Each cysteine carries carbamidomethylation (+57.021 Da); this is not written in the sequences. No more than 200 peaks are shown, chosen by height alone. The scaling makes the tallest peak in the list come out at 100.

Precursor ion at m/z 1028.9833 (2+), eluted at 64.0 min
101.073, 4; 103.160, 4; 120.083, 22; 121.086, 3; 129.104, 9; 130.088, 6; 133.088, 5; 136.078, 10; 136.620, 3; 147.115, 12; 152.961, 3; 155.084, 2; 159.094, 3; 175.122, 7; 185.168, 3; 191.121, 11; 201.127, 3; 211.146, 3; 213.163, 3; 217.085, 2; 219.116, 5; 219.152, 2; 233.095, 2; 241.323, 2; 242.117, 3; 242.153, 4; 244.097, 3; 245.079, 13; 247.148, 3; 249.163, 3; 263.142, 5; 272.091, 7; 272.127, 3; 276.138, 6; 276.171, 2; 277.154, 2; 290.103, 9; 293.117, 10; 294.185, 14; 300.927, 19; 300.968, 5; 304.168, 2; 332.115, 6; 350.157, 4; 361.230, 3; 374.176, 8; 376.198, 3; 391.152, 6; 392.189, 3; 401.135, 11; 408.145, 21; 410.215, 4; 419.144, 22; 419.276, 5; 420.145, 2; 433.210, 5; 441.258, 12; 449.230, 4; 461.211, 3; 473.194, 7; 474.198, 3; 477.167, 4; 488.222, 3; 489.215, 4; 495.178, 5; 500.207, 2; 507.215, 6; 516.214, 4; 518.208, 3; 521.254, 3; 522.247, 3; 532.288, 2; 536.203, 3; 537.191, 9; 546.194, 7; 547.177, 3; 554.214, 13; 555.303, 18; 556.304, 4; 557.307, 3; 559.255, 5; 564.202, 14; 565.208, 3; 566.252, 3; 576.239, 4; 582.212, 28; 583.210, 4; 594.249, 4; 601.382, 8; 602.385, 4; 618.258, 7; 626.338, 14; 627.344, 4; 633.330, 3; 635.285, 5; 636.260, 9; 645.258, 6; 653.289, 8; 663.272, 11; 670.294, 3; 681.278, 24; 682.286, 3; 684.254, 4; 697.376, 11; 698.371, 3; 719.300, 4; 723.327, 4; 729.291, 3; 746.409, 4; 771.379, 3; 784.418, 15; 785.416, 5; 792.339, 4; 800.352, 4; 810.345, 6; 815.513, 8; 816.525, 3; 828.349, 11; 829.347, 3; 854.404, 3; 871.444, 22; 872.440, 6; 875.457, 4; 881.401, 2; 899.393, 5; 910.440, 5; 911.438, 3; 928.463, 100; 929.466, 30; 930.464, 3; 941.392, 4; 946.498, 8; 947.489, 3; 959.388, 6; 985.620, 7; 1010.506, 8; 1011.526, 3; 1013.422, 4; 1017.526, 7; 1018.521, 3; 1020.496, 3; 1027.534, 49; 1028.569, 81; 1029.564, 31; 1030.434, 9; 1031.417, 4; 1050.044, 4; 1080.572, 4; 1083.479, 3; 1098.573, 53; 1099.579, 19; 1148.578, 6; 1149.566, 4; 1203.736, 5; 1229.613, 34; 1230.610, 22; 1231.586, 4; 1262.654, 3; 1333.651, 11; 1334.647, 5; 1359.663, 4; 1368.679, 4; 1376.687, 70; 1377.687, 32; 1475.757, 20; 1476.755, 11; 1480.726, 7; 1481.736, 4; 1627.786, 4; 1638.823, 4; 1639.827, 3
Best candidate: SSDEYVFMAVGSSAANFFK
P(correct): 99%
Calculated monoisotopic mass: 2055.9248 Da; Mass error: +13.2 ppm; Cleavages seen: 15 of 18; Protein: ATP synthase gamma chain (atpG, A0AAW9JUX2); Protein positions: 126-144; Observed mass: 2055.952 Da
Ions assigned:
y1+ 147.115
y2+ 294.185
y3+ 441.258
y4+ 555.303
y5+ 626.338
y6+ 697.376
y7+ 784.418
y8+ 871.444
y9+ 928.463
y11+ 1098.573
y12+ 1229.613
y13+ 1376.687
y14+ 1475.757
y15+ 1638.823
b3+ 290.103
b4+ 419.144
b5+ 582.212
b6+ 681.278
b7+ 828.349
b8+ 959.388
y1-H2O+ 129.104
y1-NH3+ 130.088
y10-NH3+ 1010.506
y11-H2O+ 1080.572
y13-NH3+ 1359.663
b3-H2O+ 272.091
b4-H2O+ 401.135
b5-H2O+ 564.202
b6-H2O+ 663.272
b7-H2O+ 810.345
b8-H2O+ 941.392
a4+ 391.152
a5+ 554.214
a6+ 653.289
a7+ 800.352
internal-DE-CO 217.085
internal-VF-CO 219.152
internal-DE 245.079
internal-VF 247.148
internal-YV 263.142
internal-EY 293.117
internal-SDE 332.115
internal-FMA 350.157
internal-EYV-H2O 374.176
internal-EYV 392.189
internal-DEY 408.145
internal-YVF 410.215
internal-VFMA 449.230
internal-SDEY 495.178
internal-DEYV 507.215
F immonium 120.083
Y immonium 136.078
F immonium iso1 121.086
b4+ iso1 420.145
y4+ iso1 556.304
y4+ iso2 557.307
b5-H2O+ iso1 565.208
y5+ iso1 627.344
b6+ iso1 682.286
y7+ iso1 785.416
b7+ iso1 829.347
y8+ iso1 872.440
y9+ iso1 929.466
y9+ iso2 930.464
y11+ iso1 1099.579
y12+ iso1 1230.610
y13+ iso1 1377.687
y14+ iso1 1476.755
y15+ iso1 1639.827

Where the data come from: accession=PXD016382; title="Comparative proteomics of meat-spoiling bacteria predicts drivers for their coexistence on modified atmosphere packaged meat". Sample conditions: material: bacterial cells; medium: meat simulation medium; time: exponential growth phase. Digestion protease: trypsin. The fragmentation method was HCD, and the measurements were made on Q Exactive HF-X.